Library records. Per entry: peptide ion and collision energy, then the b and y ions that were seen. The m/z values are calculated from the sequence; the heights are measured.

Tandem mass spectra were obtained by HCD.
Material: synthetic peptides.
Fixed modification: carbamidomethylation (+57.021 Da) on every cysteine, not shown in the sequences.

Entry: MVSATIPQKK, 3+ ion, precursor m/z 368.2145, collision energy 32
- (147.113 0.09) y1
- (231.116 0.11) b2
- (250.663 0.13) y4^2
- (275.208 0.30) y2
- (307.205 0.01) y5^2
- (318.148 0.05) b3
- (357.729 0.01) y6^2
- (389.185 0.02) b4
- (393.248 0.02) y7^2
- (403.266 0.07) y3
- (436.764 0.03) y8^2
- (490.233 0.02) b5
- (500.319 1.00) y4
- (613.403 0.07) y5
- (714.451 0.08) y6
- (785.488 0.04) y7
- (872.520 0.04) y8

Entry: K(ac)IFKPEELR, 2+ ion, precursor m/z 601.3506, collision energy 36
- (175.119 0.15) y1
- (284.197 0.28) b2
- (288.203 0.29) y2
- (322.174 0.01) y5^2
- (386.222 0.02) y6^2
- (417.246 0.07) y3
- (431.265 0.05) b3
- (459.756 0.01) y7^2
- (516.298 0.02) y8^2
- (546.288 0.02) y4
- (643.341 1.00) y5
- (771.436 0.24) y6
- (914.498 0.02) b7
- (918.504 0.95) y7
- (1031.588 0.15) y8

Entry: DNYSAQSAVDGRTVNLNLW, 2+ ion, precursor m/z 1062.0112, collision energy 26
- (205.097 0.22) y1
- (230.077 0.53) b2
- (318.181 0.50) y2
- (393.140 0.39) b3
- (432.224 0.21) y3
- (480.173 0.23) b4
- (545.308 0.08) y4
- (551.210 0.18) b5
- (659.351 0.06) y5
- (679.268 0.20) b6
- (766.300 0.17) b7
- (789.861 0.16) b15^2
- (837.337 0.16) b8
- (846.403 0.27) b16^2
- (903.424 0.27) b17^2
- (936.406 0.21) b9
- (959.966 1.00) b18^2
- (1051.433 0.06) b10
- (1072.590 0.34) y9
- (1187.617 0.74) y10
- (1264.555 0.13) b12
- (1286.685 0.42) y11
- (1357.722 0.24) y12
- (1365.603 0.08) b13
- (1444.754 0.26) y13
- (1464.671 0.26) b14
- (1572.813 0.06) y14
- (1578.714 0.06) b15
- (1691.798 0.06) b16

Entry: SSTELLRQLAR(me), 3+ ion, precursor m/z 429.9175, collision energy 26
- (175.071 0.09) b2
- (189.135 0.03) y1
- (260.172 0.01) y2
- (329.211 0.04) y5^2
- (373.256 0.01) y3
- (385.753 0.09) y6^2
- (442.295 0.29) y7^2
- (501.314 0.02) y4
- (506.817 0.44) y8^2
- (557.341 1.00) y9^2
- (600.857 0.28) y10^2

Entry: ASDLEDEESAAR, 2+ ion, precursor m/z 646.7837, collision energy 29
- (159.076 0.10) b2
- (175.119 0.13) y1
- (246.156 0.06) y2
- (274.103 0.56) b3
- (317.193 0.06) y3
- (387.187 0.13) b4
- (404.225 0.19) y4
- (510.236 0.04) y9^2
- (516.230 0.08) b5
- (533.268 0.22) y5
- (567.749 0.02) y10^2
- (611.265 0.03) y11^2
- (631.257 0.02) b6
- (662.310 0.26) y6
- (760.300 0.03) b7
- (777.337 0.86) y7
- (906.380 1.00) y8
- (1019.464 0.24) y9
- (1134.491 0.26) y10

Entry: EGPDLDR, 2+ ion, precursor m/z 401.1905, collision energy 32
- (175.119 0.60) y1
- (187.071 0.03) b2
- (290.146 0.59) y2
- (308.158 0.68) y5^2
- (336.669 0.04) y6^2
- (403.230 0.72) y3
- (518.257 1.00) y4
- (615.310 0.22) y5
- (672.331 0.08) y6

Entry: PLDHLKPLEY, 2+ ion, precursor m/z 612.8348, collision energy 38
- (182.081 0.82) y1
- (211.144 0.88) b2
- (311.124 0.09) y2
- (326.171 0.52) b3
- (352.708 0.11) b6^2
- (401.235 0.15) b7^2
- (424.208 0.06) y3
- (450.253 0.12) y7^2
- (457.777 0.06) b8^2
- (463.230 0.94) b4
- (507.766 0.05) y8^2
- (521.261 0.43) y4
- (576.314 1.00) b5
- (649.356 0.35) y5
- (704.409 0.43) b6
- (762.440 0.08) y6
- (801.462 0.05) b7
- (899.499 0.10) y7
- (914.546 0.08) b8
- (1014.525 0.07) y8

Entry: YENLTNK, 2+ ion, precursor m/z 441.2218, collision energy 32
- (147.113 0.22) y1
- (261.156 0.74) y2
- (293.113 0.46) b2
- (362.203 0.82) y3
- (407.156 0.17) b3
- (475.287 0.28) y4
- (589.330 1.00) y5
- (718.373 0.80) y6

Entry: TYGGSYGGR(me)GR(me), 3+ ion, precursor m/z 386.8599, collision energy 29
- (189.135 0.01) y1
- (246.156 0.01) y2
- (265.118 0.02) b2
- (265.662 0.01) y5^2
- (347.193 0.02) y6^2
- (390.709 0.02) y7^2
- (419.220 0.07) y8^2
- (447.731 1.00) y9^2
- (529.262 0.15) y10^2

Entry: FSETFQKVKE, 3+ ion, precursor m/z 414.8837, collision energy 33
- (148.060 0.51) y1
- (235.108 0.17) b2
- (276.155 0.94) y2
- (316.192 0.07) y5^2
- (375.224 0.29) y3
- (389.727 0.17) y6^2
- (440.250 0.31) y7^2
- (465.198 0.13) b4
- (503.319 1.00) y4
- (504.772 0.07) y8^2
- (548.295 0.30) b9^2
- (631.377 0.57) y5
- (778.446 0.51) y6
- (879.493 0.54) y7

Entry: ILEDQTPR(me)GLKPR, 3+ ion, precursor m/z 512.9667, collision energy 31
- (227.175 0.07) b2
- (419.275 0.02) y7^2
- (469.798 0.02) y8^2
- (512.775 0.02) b9^2
- (533.828 0.16) y9^2
- (591.341 0.19) y10^2
- (655.862 1.00) y11^2
- (712.404 0.51) y12^2

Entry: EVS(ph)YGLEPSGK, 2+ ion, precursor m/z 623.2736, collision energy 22
- (147.113 0.03) y1
- (204.134 0.05) y2
- (229.118 0.11) b2
- (291.166 0.05) y3
- (388.219 1.00) y4
- (396.117 0.06) b3
- (517.262 0.46) y5
- (630.346 0.21) y6
- (687.367 0.73) y7
- (850.430 0.12) y8
- (858.328 0.03) b7
- (1017.429 0.26) y9

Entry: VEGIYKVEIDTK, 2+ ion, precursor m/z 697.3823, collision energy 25
- (147.113 0.12) y1
- (229.118 0.20) b2
- (248.160 1.00) y2
- (286.140 0.32) b3
- (363.187 0.12) y3
- (399.224 0.13) b4
- (476.271 0.09) y4
- (498.274 0.06) y8^2
- (554.816 0.04) y9^2
- (562.287 0.06) b5
- (583.327 0.51) y10^2
- (605.314 0.11) y5
- (647.848 0.28) y11^2
- (690.382 0.08) b6
- (704.383 0.18) y6
- (789.451 0.10) b7
- (832.477 0.14) y7
- (918.493 0.16) b8
- (995.541 0.42) y8
- (1031.577 0.07) b9
- (1146.604 0.43) b10
- (1165.646 0.18) y10